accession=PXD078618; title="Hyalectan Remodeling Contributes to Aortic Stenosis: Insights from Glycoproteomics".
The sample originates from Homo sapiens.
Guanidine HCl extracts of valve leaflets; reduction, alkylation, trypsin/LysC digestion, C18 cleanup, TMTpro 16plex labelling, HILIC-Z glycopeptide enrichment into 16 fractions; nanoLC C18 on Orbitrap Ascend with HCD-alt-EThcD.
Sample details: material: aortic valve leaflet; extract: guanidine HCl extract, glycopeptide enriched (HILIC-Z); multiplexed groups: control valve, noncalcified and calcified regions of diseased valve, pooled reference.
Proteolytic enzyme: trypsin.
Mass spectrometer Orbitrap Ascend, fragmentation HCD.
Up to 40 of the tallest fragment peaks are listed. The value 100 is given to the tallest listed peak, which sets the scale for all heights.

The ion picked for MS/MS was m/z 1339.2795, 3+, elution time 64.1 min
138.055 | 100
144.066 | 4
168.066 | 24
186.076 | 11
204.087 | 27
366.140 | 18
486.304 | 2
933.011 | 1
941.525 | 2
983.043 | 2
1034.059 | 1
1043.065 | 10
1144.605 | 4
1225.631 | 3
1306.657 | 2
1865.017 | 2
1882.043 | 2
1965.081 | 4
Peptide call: no confident match
Precursor neutral mass: 4014.817 Da